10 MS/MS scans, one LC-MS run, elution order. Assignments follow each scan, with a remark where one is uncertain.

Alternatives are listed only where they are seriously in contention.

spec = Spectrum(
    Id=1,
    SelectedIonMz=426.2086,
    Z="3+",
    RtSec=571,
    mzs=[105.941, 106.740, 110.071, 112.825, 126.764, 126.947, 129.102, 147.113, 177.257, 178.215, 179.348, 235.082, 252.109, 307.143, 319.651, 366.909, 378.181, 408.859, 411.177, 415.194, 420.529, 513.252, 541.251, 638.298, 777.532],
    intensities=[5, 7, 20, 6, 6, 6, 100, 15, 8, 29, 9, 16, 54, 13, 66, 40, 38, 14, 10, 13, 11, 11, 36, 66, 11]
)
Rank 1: NHTGTKPYAC[Carbamidomethyl]K
Conf.: 99%
Mods: carbamidomethylation on C10
Fragment annotation: Imm-H = 110.071, y1-H2O = 129.102, y1 = 147.113, b2-NH3 = 235.082, b2 = 252.109, y2 = 307.143, y5++ = 319.651, y3 = 378.181, precursor-NH3+++ = 420.529, y9++ = 513.252, y5 = 638.298

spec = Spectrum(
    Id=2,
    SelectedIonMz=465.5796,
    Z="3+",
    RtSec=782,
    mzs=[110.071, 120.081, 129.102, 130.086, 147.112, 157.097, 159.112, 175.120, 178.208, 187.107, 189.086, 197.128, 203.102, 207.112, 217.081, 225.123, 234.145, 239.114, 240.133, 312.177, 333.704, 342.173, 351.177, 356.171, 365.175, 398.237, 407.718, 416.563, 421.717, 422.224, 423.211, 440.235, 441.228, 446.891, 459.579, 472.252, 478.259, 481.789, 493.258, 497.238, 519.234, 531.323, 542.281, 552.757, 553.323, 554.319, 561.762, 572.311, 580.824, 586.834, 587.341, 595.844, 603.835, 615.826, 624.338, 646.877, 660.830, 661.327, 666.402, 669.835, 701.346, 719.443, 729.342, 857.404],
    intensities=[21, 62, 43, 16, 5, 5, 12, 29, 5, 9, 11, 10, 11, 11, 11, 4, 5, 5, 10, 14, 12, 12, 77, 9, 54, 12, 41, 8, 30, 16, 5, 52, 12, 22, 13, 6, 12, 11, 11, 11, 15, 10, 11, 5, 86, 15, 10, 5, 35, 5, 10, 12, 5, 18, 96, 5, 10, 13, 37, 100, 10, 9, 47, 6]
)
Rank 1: EDILEELLQHR
Conf.: 98%
Mods: none
Fragment annotation: Imm-H = 110.071, y1 = 175.120, a2 = 217.081, y2 = 312.177, y5++ = 333.704, y6++ = 398.237, y3-H2O = 422.224, y3-NH3 = 423.211, y3 = 440.235, precursor-H2O+++ = 459.579, y4 = 553.323, y4 isotope = 554.319, y10-H2O++ = 624.338, y5 = 666.402, b6 = 729.342

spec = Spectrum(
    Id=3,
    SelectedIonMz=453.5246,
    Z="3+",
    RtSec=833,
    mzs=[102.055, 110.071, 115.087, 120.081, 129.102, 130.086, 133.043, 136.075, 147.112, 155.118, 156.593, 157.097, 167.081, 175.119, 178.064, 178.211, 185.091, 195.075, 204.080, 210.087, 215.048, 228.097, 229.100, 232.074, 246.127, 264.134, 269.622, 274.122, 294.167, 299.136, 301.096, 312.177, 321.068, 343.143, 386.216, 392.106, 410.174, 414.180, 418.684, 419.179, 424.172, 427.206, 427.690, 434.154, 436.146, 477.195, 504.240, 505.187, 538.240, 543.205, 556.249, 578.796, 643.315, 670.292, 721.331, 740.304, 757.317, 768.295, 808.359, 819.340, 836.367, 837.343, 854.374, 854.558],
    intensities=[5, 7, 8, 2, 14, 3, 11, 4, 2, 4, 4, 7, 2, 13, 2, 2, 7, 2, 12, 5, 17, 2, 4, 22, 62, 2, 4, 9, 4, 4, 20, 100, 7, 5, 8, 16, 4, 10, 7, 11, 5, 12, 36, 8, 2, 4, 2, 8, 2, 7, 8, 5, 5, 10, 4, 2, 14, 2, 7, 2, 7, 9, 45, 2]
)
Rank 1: AC[Carbamidomethyl]C[Carbamidomethyl]IPSNEDHR
Conf.: 99%
Mods: carbamidomethylation on C2 and carbamidomethylation on C3
Fragment annotation: Imm-E = 102.055, Imm-H = 110.071, Imm-C(cam) = 133.043, y2++ = 156.593, internal-PS-CO = 157.097, internal-PS-H2O = 167.081, y1 = 175.119, internal-PS = 185.091, a2 = 204.080, b2 = 232.074, internal-C[Carbamidomethyl]I-CO = 246.127, y4-H2O++ = 269.622, internal-C[Carbamidomethyl]I = 274.122, y2-H2O = 294.167, internal-PSN = 299.136, y2 = 312.177, internal-C[Carbamidomethyl]C[Carbamidomethyl] = 321.068, b3 = 392.106, y3-NH3 = 410.174, y7-H2O++ = 418.684, y7-NH3++ = 419.179, y3 = 427.206, y7++ = 427.690, internal-C[Carbamidomethyl]C[Carbamidomethyl]I = 434.154, a4 = 477.195, b4 = 505.187, y4-H2O = 538.240, internal-PSNED = 543.205, y4 = 556.249, y5 = 670.292, y6-NH3 = 740.304, y6 = 757.317, y7-H2O = 836.367, y7-NH3 = 837.343, y7 = 854.374

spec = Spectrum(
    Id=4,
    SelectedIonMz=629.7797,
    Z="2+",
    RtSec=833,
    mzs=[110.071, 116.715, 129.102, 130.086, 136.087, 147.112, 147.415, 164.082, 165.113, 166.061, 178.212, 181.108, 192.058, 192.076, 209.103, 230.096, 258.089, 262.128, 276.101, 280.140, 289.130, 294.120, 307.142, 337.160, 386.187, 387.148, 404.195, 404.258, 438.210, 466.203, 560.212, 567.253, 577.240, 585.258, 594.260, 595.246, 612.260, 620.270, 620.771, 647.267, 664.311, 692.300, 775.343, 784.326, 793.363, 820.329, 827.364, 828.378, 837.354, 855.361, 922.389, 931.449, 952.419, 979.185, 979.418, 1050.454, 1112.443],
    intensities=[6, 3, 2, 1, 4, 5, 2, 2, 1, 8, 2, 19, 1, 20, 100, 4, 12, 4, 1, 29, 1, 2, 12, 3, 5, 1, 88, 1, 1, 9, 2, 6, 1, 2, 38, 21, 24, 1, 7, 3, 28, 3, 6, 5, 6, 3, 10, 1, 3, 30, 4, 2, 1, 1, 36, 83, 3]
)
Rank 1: AHAGEEPYPC[Carbamidomethyl]K
Conf.: 99%
Mods: carbamidomethylation on C10
Fragment annotation: Imm-H = 110.071, y1-H2O = 129.102, y1-NH3 = 130.086, y1 = 147.112, a2 = 181.108, b2 = 209.103, internal-PC[Carbamidomethyl]-CO = 230.096, internal-PC[Carbamidomethyl] = 258.089, b3-H2O = 262.128, b3 = 280.140, y2-H2O = 289.130, y2 = 307.142, b4 = 337.160, y3-H2O = 386.187, internal-AGEE = 387.148, y3 = 404.195, a5 = 438.210, b5 = 466.203, y4 = 567.253, b6-H2O = 577.240, y10-H2O++ = 585.258, y10++ = 594.260, b6 = 595.246, precursor-H2O++ = 620.771, y5 = 664.311, b7 = 692.300, y6-H2O = 775.343, a8 = 827.364, a8 isotope = 828.378, b8-H2O = 837.354, b8 = 855.361, y7 = 922.389, b9 = 952.419, y8 = 979.418, y9 = 1050.454, b10 = 1112.443

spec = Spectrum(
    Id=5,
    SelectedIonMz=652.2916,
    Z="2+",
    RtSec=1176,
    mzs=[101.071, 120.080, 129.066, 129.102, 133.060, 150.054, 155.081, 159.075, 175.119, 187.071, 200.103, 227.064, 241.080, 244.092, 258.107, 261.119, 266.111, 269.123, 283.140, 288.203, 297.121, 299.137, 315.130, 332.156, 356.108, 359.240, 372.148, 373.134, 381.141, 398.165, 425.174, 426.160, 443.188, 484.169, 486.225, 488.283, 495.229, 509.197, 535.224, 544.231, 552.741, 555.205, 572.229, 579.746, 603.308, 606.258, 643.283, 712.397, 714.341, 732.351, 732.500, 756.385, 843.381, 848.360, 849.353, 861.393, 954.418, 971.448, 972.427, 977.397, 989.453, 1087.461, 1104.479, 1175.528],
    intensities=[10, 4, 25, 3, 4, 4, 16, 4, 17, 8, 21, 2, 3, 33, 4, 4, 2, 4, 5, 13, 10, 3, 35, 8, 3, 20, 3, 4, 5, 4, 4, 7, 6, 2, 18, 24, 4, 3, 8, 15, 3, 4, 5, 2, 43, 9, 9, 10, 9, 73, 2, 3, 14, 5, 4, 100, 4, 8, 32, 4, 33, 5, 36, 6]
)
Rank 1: AAGDGAETTPEER
Conf.: 65%
Alternative assignments: AAGDGEATTPEER (5%)
Two adjacent residues could be the other way round.
Fragment annotation, taking the likeliest candidate: internal-AG-CO = 101.071, internal-AG = 129.066, y1 = 175.119, b3 = 200.103, internal-AGD = 244.092, internal-GAE = 258.107, b4-H2O = 297.121, b4 = 315.130, b5 = 372.148, internal-DGAE = 373.134, b6-H2O = 425.174, b6 = 443.188, y9-H2O++ = 486.225, y9++ = 495.229, y10-NH3++ = 544.231, y10++ = 552.741, b7 = 572.229, precursor-H2O++ = 643.283, y6-H2O = 714.341, y6 = 732.351, y7-H2O = 843.381, y7 = 861.393, y9-H2O = 971.448, y9-NH3 = 972.427, y9 = 989.453, y10-NH3 = 1087.461, y10 = 1104.479

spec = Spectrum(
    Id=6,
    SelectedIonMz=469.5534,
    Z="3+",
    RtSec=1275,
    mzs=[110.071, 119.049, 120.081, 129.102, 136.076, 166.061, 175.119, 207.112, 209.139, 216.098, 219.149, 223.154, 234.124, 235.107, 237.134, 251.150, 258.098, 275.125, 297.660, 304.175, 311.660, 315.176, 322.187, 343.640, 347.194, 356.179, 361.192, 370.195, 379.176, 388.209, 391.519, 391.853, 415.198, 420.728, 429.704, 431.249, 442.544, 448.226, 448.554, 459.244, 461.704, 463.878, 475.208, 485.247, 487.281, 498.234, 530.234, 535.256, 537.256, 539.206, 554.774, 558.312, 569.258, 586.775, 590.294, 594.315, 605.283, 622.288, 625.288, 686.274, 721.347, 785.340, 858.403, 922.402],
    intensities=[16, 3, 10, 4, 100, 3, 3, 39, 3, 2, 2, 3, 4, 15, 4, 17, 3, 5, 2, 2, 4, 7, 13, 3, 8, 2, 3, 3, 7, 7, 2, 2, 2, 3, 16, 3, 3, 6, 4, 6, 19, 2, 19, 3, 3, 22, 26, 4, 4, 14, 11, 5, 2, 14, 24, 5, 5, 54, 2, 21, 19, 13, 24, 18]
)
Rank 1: YALHHVFC[Carbamidomethyl]GM[Oxidation]R
Conf.: 99%
Mods: carbamidomethylation on C8 and oxidation on M10
Fragment annotation: Imm-H = 110.071, Imm-F = 120.081, Imm-Y = 136.076, y1 = 175.119, a2 = 207.112, internal-HV-CO = 209.139, internal-LH-CO = 223.154, b4-H2O++ = 234.124, b2 = 235.107, internal-HV = 237.134, internal-LH = 251.150, internal-HH = 275.125, b5++ = 311.660, y3-CH4SO = 315.176, internal-ALH = 322.187, y5++ = 343.640, b6++ = 361.192, y3 = 379.176, internal-LHH = 388.209, y9+++ = 391.519, y9+++ isotope = 391.853, y10+++ = 415.198, y7-CH4SO++ = 429.704, precursor-CH4SO+++ = 448.226, precursor-CH4SO+++ isotope = 448.554, internal-ALHH = 459.244, y7++ = 461.704, precursor-NH3+++ = 463.878, y4-CH4SO = 475.208, b4 = 485.247, internal-LHHV = 487.281, y8-CH4SO++ = 498.234, y8++ = 530.234, y4 = 539.206, y9-CH4SO++ = 554.774, y9++ = 586.775, y5 = 686.274, y6-CH4SO = 721.347, y6 = 785.340, y7-CH4SO = 858.403, y7 = 922.402

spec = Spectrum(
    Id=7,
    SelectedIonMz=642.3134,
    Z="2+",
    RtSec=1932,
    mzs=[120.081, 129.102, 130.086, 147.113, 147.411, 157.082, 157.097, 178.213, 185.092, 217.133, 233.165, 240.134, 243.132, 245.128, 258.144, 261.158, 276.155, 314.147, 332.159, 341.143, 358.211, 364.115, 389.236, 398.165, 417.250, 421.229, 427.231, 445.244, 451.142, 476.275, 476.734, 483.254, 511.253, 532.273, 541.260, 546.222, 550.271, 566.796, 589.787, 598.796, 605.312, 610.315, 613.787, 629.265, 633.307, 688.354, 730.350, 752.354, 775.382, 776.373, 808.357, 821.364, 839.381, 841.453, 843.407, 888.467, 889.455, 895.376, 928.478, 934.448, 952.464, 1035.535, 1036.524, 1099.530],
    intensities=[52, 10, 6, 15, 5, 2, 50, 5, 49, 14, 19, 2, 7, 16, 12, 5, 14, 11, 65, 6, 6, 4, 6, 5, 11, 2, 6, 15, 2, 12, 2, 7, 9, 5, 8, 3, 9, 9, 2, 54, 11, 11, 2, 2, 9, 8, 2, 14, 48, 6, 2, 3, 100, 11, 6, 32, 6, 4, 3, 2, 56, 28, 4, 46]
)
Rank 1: SPFLSM[Oxidation]ESIEK
Conf.: 99%
Mods: oxidation on M6
Fragment annotation: Imm-F = 120.081, y1-H2O = 129.102, y1-NH3 = 130.086, y1 = 147.113, a2 = 157.097, b2 = 185.092, internal-PF-CO = 217.133, internal-FL-CO = 233.165, internal-IE = 243.132, internal-PF = 245.128, y2-H2O = 258.144, internal-FL = 261.158, y2 = 276.155, b3-H2O = 314.147, b3 = 332.159, internal-PFL = 358.211, internal-SM[Oxidation]E = 364.115, y3 = 389.236, a4 = 417.250, b4-H2O = 427.231, b4 = 445.244, internal-SM[Oxidation]ES = 451.142, y4 = 476.275, y8++ = 476.734, b5 = 532.273, y9-H2O++ = 541.260, y9++ = 550.271, y10-CH4SO++ = 566.796, y10-H2O++ = 589.787, y10++ = 598.796, y5 = 605.312, precursor-CH4SO++ = 610.315, precursor-H2O++ = 633.307, y6-CH4SO = 688.354, y6 = 752.354, y7-CH4SO = 775.382, y7-CH4SO isotope = 776.373, b7 = 808.357, y7-H2O = 821.364, y7 = 839.381, y8-CH4SO = 888.467, y8-CH4SO isotope = 889.455, b8 = 895.376, y8-H2O = 934.448, y8 = 952.464, y9-CH4SO = 1035.535, y9-CH4SO isotope = 1036.524, y9 = 1099.530

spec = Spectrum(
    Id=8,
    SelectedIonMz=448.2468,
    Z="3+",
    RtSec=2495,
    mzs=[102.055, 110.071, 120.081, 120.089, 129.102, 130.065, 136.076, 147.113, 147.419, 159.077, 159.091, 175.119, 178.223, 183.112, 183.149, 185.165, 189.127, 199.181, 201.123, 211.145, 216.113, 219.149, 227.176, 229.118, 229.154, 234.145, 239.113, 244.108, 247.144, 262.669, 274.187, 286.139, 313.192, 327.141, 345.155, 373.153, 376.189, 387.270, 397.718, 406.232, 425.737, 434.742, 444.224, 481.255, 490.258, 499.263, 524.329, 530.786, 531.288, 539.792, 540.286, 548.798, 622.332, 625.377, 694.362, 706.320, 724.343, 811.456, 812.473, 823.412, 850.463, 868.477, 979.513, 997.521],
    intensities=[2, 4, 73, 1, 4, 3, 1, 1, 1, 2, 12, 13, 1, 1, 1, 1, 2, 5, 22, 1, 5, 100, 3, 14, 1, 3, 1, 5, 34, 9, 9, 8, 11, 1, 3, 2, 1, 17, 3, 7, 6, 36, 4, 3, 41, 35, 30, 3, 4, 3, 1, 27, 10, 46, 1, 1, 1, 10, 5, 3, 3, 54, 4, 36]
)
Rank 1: VFVEGWTHLVR
Conf.: 99%
Mods: none
Fragment annotation: Imm-E = 102.055, Imm-H = 110.071, Imm-F = 120.081, Imm-W = 159.091, y1 = 175.119, internal-VE-CO = 201.123, internal-GW-CO = 216.113, a2 = 219.149, internal-VE = 229.118, internal-TH = 239.113, internal-GW = 244.108, b2 = 247.144, y4++ = 262.669, y2 = 274.187, internal-VEG = 286.139, y5++ = 313.192, internal-GWT-H2O = 327.141, internal-GWT = 345.155, internal-EGW = 373.153, internal-FVE = 376.189, y3 = 387.270, y6-NH3++ = 397.718, y6++ = 406.232, y7-H2O++ = 425.737, y7++ = 434.742, y8-H2O++ = 490.258, y8++ = 499.263, y4 = 524.329, y9-H2O++ = 539.792, y9-NH3++ = 540.286, y9++ = 548.798, y10++ = 622.332, y5 = 625.377, y6 = 811.456, y6 isotope = 812.473, y7-H2O = 850.463, y7 = 868.477, y8-H2O = 979.513, y8 = 997.521

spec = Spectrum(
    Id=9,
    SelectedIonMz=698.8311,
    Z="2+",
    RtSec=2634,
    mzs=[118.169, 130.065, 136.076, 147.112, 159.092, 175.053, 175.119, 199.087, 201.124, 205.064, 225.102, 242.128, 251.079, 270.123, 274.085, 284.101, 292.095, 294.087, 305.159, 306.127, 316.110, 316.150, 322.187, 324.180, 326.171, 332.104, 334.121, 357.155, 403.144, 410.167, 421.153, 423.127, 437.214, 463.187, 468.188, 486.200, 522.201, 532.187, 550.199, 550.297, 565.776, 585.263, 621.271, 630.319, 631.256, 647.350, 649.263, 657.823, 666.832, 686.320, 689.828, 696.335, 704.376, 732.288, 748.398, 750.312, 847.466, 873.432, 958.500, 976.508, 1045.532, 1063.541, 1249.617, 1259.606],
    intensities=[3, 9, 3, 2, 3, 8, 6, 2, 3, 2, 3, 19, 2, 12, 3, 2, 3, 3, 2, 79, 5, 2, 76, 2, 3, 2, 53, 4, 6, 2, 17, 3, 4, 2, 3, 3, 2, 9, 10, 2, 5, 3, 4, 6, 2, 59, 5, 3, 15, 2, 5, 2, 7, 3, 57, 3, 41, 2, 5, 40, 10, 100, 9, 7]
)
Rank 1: M[Oxidation]WSEVTPLDFR
Conf.: 99%
Mods: oxidation on M1
Fragment annotation: Imm-W = 159.092, y1 = 175.119, internal-VT = 201.124, b2-CH4SO = 270.123, y2-NH3 = 305.159, a2 = 306.127, b2-H2O = 316.110, internal-SEV = 316.150, y2 = 322.187, y5++ = 324.180, internal-PLD = 326.171, b2 = 334.121, b3-CH4SO = 357.155, b3-H2O = 403.144, b3 = 421.153, y3 = 437.214, b4-CH4SO = 486.200, a4 = 522.201, b4-H2O = 532.187, b4 = 550.199, y4 = 550.297, b5-CH4SO = 585.263, a5 = 621.271, y5-NH3 = 630.319, b5-H2O = 631.256, y5 = 647.350, b5 = 649.263, precursor-CH4SO++ = 666.832, b6-CH4SO = 686.320, precursor-H2O++ = 689.828, y6 = 748.398, b6 = 750.312, y7 = 847.466, y8-H2O = 958.500, y8 = 976.508, y9-H2O = 1045.532, y9 = 1063.541, y10 = 1249.617

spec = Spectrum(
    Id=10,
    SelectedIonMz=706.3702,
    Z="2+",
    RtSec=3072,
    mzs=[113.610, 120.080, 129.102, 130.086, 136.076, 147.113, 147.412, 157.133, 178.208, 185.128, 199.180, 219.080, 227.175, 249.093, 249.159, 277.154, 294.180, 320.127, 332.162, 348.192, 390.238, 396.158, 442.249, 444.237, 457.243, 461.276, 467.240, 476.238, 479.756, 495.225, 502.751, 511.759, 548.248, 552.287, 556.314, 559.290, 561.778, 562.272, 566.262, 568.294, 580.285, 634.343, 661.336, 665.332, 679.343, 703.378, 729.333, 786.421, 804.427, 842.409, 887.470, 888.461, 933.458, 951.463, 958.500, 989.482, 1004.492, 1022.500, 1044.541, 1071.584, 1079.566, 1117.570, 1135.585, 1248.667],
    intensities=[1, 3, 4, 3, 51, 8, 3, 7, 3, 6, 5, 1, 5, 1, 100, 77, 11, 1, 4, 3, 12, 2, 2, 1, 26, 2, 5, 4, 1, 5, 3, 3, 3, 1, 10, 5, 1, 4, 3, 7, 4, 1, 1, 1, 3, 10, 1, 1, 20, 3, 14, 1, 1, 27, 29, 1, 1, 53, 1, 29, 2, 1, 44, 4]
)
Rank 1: YLLAM[Oxidation]TFVYFK
Conf.: 99%
Mods: oxidation on M5
Fragment annotation: Imm-F = 120.080, y1-H2O = 129.102, y1-NH3 = 130.086, Imm-Y = 136.076, y1 = 147.113, internal-LA-CO = 157.133, internal-LA = 185.128, internal-LL-CO = 199.180, internal-AM[Oxidation] = 219.080, internal-LL = 227.175, internal-M[Oxidation]T = 249.093, a2 = 249.159, b2 = 277.154, y2 = 294.180, internal-AM[Oxidation]T = 320.127, internal-LAM[Oxidation] = 332.162, internal-TFV = 348.192, b3 = 390.238, internal-M[Oxidation]TF = 396.158, y7-CH4SO++ = 444.237, y3 = 457.243, b4 = 461.276, y7++ = 476.238, internal-M[Oxidation]TFV = 495.225, y8-H2O++ = 502.751, y4 = 556.314, y9-H2O++ = 559.290, y9++ = 568.294, y5 = 703.378, y6-H2O = 786.421, y6 = 804.427, y7-CH4SO = 887.470, y7-CH4SO isotope = 888.461, y7-H2O = 933.458, y7 = 951.463, y8-CH4SO = 958.500, y8-H2O = 1004.492, y8 = 1022.500, y9-CH4SO = 1071.584, y9-H2O = 1117.570, y9 = 1135.585, y10 = 1248.667

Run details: Synthetic tryptic peptides representing human proteins were made in pools of about 1,000 peptides and measured by LC-MS/MS. Runs differ by peptide pool and by fragmentation method (HCD, CID, ETD, EThCD), to build a spectral library for deep-learning spectrum prediction. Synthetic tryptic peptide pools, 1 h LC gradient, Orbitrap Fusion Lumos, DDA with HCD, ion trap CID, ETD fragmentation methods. The sample: run type: standard; material: synthetic tryptic peptide pool. Fragmentation by HCD. Origin: chemical peptide synthesis.